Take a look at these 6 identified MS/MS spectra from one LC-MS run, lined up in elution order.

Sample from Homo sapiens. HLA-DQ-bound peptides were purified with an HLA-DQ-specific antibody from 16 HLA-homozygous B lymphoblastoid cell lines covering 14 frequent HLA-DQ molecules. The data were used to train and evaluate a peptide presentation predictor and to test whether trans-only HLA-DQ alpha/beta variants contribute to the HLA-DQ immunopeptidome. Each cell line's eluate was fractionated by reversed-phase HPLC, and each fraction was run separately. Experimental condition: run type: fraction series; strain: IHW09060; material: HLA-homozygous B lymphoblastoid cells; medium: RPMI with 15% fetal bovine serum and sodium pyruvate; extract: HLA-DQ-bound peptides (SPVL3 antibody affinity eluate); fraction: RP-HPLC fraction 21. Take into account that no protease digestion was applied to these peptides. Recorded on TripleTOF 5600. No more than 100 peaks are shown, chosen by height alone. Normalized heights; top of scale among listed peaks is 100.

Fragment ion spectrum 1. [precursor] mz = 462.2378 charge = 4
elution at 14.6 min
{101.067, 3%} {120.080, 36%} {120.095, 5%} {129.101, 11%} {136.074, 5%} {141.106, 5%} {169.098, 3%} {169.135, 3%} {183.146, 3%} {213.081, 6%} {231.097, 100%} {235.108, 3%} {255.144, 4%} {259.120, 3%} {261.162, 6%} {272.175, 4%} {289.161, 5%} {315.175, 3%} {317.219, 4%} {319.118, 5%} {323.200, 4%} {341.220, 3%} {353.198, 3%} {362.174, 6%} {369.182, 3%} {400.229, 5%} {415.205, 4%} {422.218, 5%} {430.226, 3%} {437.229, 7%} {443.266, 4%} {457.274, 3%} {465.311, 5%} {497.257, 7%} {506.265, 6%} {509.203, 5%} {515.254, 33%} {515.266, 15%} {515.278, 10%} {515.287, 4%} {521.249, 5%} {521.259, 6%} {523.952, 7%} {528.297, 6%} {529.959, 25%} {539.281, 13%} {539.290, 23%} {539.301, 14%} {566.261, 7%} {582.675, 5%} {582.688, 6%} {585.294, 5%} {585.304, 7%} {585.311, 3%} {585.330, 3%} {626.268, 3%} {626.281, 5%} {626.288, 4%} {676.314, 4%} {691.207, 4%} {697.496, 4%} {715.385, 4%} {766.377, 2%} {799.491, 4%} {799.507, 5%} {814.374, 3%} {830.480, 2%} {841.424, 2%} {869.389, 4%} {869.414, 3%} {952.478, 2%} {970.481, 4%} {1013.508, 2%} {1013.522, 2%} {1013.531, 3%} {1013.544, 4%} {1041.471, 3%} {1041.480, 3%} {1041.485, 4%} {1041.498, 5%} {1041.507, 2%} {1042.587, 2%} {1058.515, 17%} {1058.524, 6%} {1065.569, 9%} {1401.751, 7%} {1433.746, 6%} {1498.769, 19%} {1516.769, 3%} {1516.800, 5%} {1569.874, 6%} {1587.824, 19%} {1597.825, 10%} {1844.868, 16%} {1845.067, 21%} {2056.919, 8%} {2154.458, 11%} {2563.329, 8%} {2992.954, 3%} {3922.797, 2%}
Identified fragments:
* 231.097 = y2+
* 120.080 = immonium F
* 515.254 = b4+
* 539.290 = b14+++
* 1498.769 = b13-H2O+
* 1597.825 = b14-H2O+
* 585.304 = b10++
* 497.257 = b4-H2O+
* 506.265 = b13+++
* 362.174 = b6-NH3++
* 213.081 = y2-H2O+
* 1041.498 = b9+
* 400.229 = b3+
* 521.249 = b9++
* 715.385 = b12++
* 970.481 = b8+
* 430.226 = y8-NH3++
* 869.414 = b7+
* 1516.769 = b13+
* 841.424 = a7+
* 1013.508 = a9+
* 952.478 = b8-H2O+
Shortlist:
* DRKDPQETAKLFSVPD	very strong
Calculated mass: 1844.9268 Da
Observed mass: 1844.922 Da

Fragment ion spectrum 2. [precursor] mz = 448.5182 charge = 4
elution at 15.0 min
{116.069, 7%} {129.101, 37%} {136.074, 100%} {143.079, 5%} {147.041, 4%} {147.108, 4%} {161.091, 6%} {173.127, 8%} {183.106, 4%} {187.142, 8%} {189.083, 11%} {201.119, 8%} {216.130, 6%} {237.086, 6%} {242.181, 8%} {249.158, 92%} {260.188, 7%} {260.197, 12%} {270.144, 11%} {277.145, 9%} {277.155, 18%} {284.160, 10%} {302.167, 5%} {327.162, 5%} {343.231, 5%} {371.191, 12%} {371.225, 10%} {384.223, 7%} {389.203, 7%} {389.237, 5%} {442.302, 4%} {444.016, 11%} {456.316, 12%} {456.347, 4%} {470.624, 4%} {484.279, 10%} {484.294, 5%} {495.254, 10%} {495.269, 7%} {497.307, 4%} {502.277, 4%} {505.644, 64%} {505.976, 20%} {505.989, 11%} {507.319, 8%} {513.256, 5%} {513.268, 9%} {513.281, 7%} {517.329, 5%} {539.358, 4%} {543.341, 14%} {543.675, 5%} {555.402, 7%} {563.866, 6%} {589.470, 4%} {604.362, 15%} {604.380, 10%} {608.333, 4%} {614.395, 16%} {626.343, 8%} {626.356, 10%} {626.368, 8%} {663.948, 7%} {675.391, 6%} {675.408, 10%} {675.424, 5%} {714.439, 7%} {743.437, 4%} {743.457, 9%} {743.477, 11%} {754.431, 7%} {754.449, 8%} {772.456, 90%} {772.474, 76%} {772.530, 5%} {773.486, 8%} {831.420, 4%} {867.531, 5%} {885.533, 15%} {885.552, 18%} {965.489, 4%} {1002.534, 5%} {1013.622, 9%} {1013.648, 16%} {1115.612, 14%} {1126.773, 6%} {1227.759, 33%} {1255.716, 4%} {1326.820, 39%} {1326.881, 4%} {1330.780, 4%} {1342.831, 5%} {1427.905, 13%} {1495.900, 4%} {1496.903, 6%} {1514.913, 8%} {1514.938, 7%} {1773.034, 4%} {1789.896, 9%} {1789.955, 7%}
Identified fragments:
* 136.074 = immonium Y
* 249.158 = a2+
* 772.456 = y7+
* 505.644 = y14+++
* 1326.820 = y12+
* 129.101 = y1-H2O+
* 1227.759 = y11+
* 505.976 = y14+++ iso1
* 277.155 = b2+
* 614.395 = y11++
* 1013.648 = y9+
* 885.533 = y8+
* 604.362 = y5+
* 543.341 = y15+++
* 1427.905 = y13+
* 260.197 = y2+
* 456.316 = int. TIKI
* 189.083 = int. ST
* 444.016 = precursor-H2O++++
* 675.408 = y6+
* 371.225 = y3-H2O+
* 284.160 = int. LST-H2O
* 626.356 = int. PASKEL
* 513.268 = int. PASKE
* 1514.913 = y14+
* 507.319 = y9++
* 754.449 = y7-H2O+
* 201.119 = int. LS
* 173.127 = int. LS-CO
* 714.439 = y13++
* 389.203 = int. STVT
* 384.223 = int. PASK
* 161.091 = int. ST-CO
* 1496.903 = y14-H2O+
* 216.130 = int. SK
* 563.866 = y10++
* 302.167 = int. LST
* 543.675 = y15+++ iso1
* 343.231 = int. TIK
* 517.329 = y4+
* 389.237 = y3+
* 867.531 = y8-H2O+
* 147.108 = y1+
* 442.302 = int. VTIK
Shortlist:
* YLSTVTIKIPASKELK	very strong
Calculated mass: 1790.0553 Da
Observed mass: 1790.044 Da

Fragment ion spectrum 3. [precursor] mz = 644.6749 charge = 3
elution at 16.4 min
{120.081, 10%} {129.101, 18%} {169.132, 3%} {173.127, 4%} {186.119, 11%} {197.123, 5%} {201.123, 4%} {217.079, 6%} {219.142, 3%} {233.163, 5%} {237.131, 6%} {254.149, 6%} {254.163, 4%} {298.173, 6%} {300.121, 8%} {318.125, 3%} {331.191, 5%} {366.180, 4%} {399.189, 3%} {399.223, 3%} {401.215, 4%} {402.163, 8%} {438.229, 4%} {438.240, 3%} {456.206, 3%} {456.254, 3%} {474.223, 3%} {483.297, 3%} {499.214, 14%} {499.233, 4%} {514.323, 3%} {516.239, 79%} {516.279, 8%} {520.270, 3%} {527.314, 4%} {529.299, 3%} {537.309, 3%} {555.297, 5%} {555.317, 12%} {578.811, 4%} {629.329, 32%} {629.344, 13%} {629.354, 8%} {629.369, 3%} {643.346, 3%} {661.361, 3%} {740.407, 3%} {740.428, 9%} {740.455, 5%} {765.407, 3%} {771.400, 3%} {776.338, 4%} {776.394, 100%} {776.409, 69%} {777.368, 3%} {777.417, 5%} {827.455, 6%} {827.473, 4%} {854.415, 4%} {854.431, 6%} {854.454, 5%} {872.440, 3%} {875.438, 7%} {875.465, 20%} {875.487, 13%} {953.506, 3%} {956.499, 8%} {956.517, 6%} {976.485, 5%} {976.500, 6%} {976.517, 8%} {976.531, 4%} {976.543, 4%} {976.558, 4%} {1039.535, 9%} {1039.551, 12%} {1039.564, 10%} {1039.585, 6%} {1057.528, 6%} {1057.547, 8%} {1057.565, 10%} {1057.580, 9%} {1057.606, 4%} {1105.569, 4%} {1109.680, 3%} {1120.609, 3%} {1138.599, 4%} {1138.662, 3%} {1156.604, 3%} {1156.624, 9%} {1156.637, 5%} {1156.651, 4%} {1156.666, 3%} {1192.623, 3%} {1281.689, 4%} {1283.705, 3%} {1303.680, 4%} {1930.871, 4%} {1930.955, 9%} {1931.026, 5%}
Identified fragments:
* 776.394 = y6+
* 516.239 = y4+
* 629.329 = y5+
* 875.465 = y7+
* 499.214 = y4-NH3+
* 555.317 = int. PVTTGV
* 186.119 = b2+
* 120.081 = immonium F
* 740.428 = b8+
* 1156.624 = b12+
* 1039.535 = b11-H2O+
* 956.499 = b10+
* 402.163 = y3-NH3+
* 1057.547 = b11+
* 976.517 = y8+
* 300.121 = int. SET-H2O
* 298.173 = int. PVT
* 217.079 = int. SE
* 827.455 = b9+
* 173.127 = int. VT-CO
* 254.163 = int. PR
* 1105.569 = y9+
* 201.123 = int. VT
* 1303.680 = b13+
* 578.811 = b12++
* 1138.599 = b12-H2O+
* 520.270 = b11-H2O++
* 483.297 = b5+
* 318.125 = int. SET
* 438.240 = y7++
* 399.223 = int. PVTT
* 1192.623 = y10+
* 529.299 = b11++
Shortlist:
* GKPVTTGVSETVFLPRED	very strong
Calculated mass: 1931.0000 Da
Observed mass: 1931.003 Da

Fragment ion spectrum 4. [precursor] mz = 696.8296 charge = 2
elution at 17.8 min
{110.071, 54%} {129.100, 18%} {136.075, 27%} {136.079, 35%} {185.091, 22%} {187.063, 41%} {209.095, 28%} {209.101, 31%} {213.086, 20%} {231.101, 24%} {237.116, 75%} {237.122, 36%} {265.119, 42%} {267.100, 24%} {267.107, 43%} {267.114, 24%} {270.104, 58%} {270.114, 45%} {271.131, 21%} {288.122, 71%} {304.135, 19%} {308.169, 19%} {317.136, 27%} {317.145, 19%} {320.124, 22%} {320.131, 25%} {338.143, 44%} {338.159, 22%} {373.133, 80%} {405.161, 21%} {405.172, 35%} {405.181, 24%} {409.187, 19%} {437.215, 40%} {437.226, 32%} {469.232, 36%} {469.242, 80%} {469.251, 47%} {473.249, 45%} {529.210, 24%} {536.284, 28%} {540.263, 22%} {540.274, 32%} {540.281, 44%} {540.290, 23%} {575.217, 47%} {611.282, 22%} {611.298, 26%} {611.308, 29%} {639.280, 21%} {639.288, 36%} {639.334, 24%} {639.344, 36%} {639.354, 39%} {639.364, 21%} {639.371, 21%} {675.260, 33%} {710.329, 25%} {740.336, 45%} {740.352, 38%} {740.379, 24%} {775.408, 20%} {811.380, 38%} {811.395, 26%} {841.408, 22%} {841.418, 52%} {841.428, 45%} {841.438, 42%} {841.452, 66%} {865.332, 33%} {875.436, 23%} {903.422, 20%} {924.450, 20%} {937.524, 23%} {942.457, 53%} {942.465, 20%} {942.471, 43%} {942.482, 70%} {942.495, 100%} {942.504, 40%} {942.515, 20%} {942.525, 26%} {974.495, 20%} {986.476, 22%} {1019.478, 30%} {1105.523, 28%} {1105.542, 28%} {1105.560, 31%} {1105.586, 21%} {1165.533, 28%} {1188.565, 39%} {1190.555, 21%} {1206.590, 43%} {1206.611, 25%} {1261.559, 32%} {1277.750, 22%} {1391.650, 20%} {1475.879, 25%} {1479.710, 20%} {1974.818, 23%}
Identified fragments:
* 469.242 = y4+
* 288.122 = b3+
* 270.104 = b3-H2O+
* 110.071 = immonium H
* 841.428 = y8+
* 540.281 = y5+
* 1206.590 = y11+
* 942.471 = y9+
* 1188.565 = y11-H2O+
* 639.344 = y6+
* 1261.559 = b12+
* 1105.542 = y10+
* 136.075 = immonium Y
Shortlist:
* GETYTCVVAHEAL	very strong
Calculated mass: 1391.6391 Da
Observed mass: 1391.645 Da

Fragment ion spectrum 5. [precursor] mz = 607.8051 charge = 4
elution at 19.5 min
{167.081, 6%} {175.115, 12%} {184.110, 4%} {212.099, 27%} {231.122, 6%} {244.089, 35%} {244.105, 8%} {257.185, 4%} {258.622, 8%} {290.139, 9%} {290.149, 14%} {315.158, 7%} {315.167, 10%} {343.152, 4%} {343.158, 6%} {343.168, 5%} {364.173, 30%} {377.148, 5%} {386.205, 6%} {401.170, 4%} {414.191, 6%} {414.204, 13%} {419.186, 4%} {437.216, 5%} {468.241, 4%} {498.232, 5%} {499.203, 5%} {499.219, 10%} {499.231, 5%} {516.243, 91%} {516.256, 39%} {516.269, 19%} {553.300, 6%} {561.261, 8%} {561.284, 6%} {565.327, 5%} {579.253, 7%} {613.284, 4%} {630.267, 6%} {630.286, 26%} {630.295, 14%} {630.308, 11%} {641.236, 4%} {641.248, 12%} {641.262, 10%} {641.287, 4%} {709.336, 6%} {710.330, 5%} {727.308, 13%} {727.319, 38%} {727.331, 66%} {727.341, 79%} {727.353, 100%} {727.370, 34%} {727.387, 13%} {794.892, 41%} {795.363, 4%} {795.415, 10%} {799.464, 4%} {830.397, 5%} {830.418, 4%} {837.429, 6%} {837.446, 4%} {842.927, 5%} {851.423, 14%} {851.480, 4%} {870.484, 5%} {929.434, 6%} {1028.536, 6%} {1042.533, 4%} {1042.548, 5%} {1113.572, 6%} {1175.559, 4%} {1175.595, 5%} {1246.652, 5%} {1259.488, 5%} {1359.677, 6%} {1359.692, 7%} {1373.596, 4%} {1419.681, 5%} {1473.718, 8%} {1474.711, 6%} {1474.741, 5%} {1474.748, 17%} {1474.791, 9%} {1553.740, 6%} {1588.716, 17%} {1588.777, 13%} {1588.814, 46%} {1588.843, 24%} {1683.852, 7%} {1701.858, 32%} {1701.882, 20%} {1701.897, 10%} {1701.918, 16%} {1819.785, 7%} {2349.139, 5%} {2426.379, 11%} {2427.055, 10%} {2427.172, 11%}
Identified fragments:
* 516.243 = y4+
* 727.341 = y6+
* 794.892 = b15++
* 244.089 = b3+
* 1701.858 = b16+
* 364.173 = y6++
* 630.286 = y5+
* 851.423 = b16++
* 290.149 = y2+
* 1588.777 = b15+
* 414.204 = b5+
* 175.115 = y1+
* 499.219 = y4-NH3+
* 315.167 = a4+
* 561.261 = b6+
* 258.622 = y4++
* 1359.692 = b13+
* 1683.852 = b16-H2O+
* 386.205 = b8-NH3++
* 1113.572 = b11+
* 343.158 = b4+
* 709.336 = y6-H2O+
* 1474.741 = b14+
* 842.927 = b16-NH3++
* 377.148 = int. FDN
* 710.330 = y6-NH3+
* 498.232 = y4-H2O+
* 419.186 = y3+
* 401.170 = y3-H2O+
Shortlist:
* AGDVAFVKHSTVFDNLPNPEDR	very strong
Calculated mass: 2427.1819 Da
Observed mass: 2427.191 Da

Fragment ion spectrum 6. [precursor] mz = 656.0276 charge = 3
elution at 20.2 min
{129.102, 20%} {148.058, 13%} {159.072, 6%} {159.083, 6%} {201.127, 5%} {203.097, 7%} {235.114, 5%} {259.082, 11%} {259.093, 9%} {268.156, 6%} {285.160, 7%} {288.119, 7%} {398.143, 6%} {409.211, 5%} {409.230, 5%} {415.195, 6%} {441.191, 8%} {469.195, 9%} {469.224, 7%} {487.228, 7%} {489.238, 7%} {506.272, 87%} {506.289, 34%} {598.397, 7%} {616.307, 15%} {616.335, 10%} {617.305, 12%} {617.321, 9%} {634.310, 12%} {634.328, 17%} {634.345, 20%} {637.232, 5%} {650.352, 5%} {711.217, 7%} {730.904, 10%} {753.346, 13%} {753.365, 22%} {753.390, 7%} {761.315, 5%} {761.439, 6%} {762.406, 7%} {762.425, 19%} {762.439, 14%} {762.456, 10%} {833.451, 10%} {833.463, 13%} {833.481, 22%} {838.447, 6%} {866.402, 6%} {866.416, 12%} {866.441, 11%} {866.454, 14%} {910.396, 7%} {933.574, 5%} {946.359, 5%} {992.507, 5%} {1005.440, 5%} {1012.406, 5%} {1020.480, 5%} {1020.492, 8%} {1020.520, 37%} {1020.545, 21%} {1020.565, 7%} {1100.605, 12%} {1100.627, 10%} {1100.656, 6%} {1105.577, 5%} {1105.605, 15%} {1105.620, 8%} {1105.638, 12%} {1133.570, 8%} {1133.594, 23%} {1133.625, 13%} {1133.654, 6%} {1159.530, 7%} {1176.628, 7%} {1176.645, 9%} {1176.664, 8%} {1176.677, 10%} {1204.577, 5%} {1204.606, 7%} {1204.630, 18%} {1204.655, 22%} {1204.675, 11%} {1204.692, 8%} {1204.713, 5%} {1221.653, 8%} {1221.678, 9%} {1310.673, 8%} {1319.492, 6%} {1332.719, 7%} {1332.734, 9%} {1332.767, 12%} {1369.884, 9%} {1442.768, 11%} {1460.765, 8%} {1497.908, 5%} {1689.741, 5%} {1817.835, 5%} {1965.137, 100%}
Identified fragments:
* 506.272 = y4+
* 1020.520 = b9+
* 1133.594 = b10+
* 762.425 = y6+
* 1204.630 = b11+
* 634.328 = y5+
* 1105.605 = a10+
* 616.307 = y5-H2O+
* 753.346 = b6+
* 833.463 = y7+
* 617.305 = y5-H2O+ iso1
* 1442.768 = b13-H2O+
* 866.441 = b7+
* 730.904 = b13++
* 1100.627 = y10+
* 1176.645 = a11+
* 617.321 = y5-NH3+
* 1332.734 = b12+
* 469.195 = b4+
* 1460.765 = b13+
* 441.191 = a4+
* 489.238 = y4-NH3+
* 838.447 = a7+
* 650.352 = precursor-NH3+++
* 409.211 = y3+
* 992.507 = a9+
* 1497.908 = y13+
Shortlist:
* (-17.03)-QDEIQRLPGLAKQPSFR	very strong
Calculated mass: 1965.0432 Da
Observed mass: 1965.061 Da